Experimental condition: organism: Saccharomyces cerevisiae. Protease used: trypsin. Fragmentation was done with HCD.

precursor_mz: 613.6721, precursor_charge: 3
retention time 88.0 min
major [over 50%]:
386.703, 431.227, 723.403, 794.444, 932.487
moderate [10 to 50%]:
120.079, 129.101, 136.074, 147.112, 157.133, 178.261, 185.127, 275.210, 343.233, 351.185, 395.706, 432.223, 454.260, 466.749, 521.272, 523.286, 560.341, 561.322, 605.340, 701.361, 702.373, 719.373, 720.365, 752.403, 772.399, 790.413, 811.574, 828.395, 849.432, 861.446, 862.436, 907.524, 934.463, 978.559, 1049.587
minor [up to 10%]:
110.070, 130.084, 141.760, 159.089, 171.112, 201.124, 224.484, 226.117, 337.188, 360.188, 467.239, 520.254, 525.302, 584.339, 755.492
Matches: {"YAVVITFLAASVYFFK": "55%"}
Observed mass: 1837.994 Da
Assigned peaks: b7+ = 794.444; y8+ = 932.487; y6-H2O++ = 386.703; y7++ = 431.227; b8+ = 907.524; y7+ = 861.446; y6+ = 790.413; imm. Y = 136.074; b9+ = 978.559; y6++ = 395.706; y8++ = 466.749; y1-H2O+ = 129.101; b10+ = 1049.587; y6-H2O+ = 772.399; y9++ = 523.286; y1+ = 147.112; int. LA-CO = 157.133; int. LA = 185.127; imm. F = 120.079; int. AV = 171.112; y1-NH3+ = 130.084